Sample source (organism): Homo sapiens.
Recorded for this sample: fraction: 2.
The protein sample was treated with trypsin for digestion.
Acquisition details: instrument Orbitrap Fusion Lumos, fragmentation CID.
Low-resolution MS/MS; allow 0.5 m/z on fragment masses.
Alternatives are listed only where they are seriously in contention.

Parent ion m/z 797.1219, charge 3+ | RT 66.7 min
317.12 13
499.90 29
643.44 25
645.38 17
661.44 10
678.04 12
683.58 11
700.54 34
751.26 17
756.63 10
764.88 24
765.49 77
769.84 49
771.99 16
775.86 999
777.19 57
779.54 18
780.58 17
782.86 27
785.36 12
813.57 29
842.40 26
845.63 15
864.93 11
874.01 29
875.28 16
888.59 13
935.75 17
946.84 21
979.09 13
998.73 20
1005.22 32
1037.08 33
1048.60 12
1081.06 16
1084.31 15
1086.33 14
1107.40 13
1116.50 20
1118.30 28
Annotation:
499.90: b5++
643.44: y4
700.54: y5
813.57: y6-H2O
874.01: b13++
1037.08: y16++
Best candidate: (tmt)-SPQVK(tmt)PASTM(ox)GMGPLGK(tmt)
Confidence in the match: 75%
Also possible: (tmt)-SPQVK(tmt)PASTMGM(ox)GPLGK(tmt) [15%]
Same sequence; the site is what is uncertain.
Protein: Treacle protein (TCOF1, Q13428); Location: 503-519; Species: Homo sapiens; Observed mass: 2388.344 Da